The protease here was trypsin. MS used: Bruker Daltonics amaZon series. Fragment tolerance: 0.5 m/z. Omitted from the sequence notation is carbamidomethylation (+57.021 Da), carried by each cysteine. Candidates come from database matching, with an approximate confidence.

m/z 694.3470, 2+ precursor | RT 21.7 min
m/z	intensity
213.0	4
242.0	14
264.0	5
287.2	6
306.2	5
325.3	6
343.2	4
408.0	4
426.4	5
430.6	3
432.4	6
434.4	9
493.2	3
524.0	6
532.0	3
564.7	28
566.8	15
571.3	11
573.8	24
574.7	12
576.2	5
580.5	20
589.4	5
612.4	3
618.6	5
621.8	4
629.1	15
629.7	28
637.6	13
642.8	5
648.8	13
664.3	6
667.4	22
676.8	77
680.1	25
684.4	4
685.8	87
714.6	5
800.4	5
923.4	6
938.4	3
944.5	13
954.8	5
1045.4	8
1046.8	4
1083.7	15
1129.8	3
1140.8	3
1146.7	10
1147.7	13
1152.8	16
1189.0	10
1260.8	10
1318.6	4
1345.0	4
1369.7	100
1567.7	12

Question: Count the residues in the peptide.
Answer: Residues: 12.

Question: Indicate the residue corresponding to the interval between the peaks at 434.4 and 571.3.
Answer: Peak-to-peak difference 136.9; matches histidine (H), residue mass 137.1.

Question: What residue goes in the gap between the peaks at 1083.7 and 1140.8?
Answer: The distance between the peaks is 57.1, which fits the residue mass of glycine (G), 57.0.

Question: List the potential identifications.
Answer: LQTTCVNHEGTK (prob. 99%)

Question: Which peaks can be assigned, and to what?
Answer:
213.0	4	n/a
242.0	14	n/a
264.0	5	n/a
287.2	6	y3-H2O
306.2	5	n/a
325.3	6	b3-H2O
343.2	4	n/a
408.0	4	n/a
426.4	5	b4-H2O
430.6	3	n/a
432.4	6	n/a
434.4	9	y4
493.2	3	n/a
524.0	6	n/a
532.0	3	n/a
564.7	28	n/a
566.8	15	n/a
571.3	11	y5
573.8	24	y10 2+
574.7	12	n/a
576.2	5	n/a
580.5	20	n/a
589.4	5	n/a
612.4	3	n/a
618.6	5	n/a
621.8	4	n/a
629.1	15	y11-H2O 2+
629.7	28	n/a
637.6	13	n/a
642.8	5	n/a
648.8	13	n/a
664.3	6	n/a
667.4	22	y6-H2O
676.8	77	n/a
680.1	25	n/a
684.4	4	n/a
685.8	87	p-H2O 2+
714.6	5	n/a
800.4	5	b7-NH3
923.4	6	n/a
938.4	3	n/a
944.5	13	y8
954.8	5	b8
1045.4	8	y9
1046.8	4	n/a
1083.7	15	b9
1129.8	3	n/a
1140.8	3	b10
1146.7	10	y10
1147.7	13	n/a
1152.8	16	n/a
1189.0	10	n/a
1260.8	10	n/a
1318.6	4	n/a
1345.0	4	n/a
1369.7	100	n/a
1567.7	12	n/a

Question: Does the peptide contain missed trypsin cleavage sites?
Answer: No missed sites.

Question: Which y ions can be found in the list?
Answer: y4, y5, y8, y9 and y10.

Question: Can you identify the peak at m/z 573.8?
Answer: The peak at m/z 573.8 is assigned to y10 2+, which represents the last 10 residues (TTCVNHEGTK), charge 2+.

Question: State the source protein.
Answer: Dehydratase domain-containing protein, MaoC-like (dnm_047770, A0A975BNJ6), residues 116 to 127.